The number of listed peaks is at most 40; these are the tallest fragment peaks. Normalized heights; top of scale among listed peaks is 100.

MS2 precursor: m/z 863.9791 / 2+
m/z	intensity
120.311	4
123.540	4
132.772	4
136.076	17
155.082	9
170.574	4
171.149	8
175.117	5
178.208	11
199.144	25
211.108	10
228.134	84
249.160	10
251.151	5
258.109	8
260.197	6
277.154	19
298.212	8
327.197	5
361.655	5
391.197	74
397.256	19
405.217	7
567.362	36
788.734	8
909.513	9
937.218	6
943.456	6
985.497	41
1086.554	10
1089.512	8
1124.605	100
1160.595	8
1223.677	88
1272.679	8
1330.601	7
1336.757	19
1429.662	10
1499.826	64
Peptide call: VQYIVSQNIDGLHLK [very high]
Chemical formula: C78H127N21O23 | Calculated monoisotopic mass: 1725.9414 Da | Precursor mass error: +1.3 ppm | Bond coverage: 8 of 14 | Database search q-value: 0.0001 | Source protein: protein acetyllysine N-acetyltransferase (LOC113503575, A0A7E5WL48) | Measured neutral mass: 1725.944 Da | Residues the ladder does not order: V1-Q2, S6-Q7, N8-D10, G11-L12, L14-K15
Annotated peaks:
  136.08 immonium Y
  211.11 b2-NH3
  228.13 b2
  249.16 internal YI-CO
  251.15 internal LH
  260.20 y2
  277.15 internal YI
  391.20 b3
  397.26 y3
  567.36 y5
  909.51 y8
  1124.61 y10
  1160.60 b10
  1223.68 y11
  1336.76 y12
  1499.83 y13

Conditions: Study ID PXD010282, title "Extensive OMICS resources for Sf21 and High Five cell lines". The study covers Spodoptera frugiperda and Trichoplusia ni. Recorded for this sample: strain: High Five; material: cells; extract: tryptic peptides, high pH reversed-phase prefractionated; method: MaxQuant Andromeda peak list, HCD FTMS. The protein sample was treated with trypsin for digestion. Where isotope peaks gave a fragment's charge, it was converted to its singly charged m/z.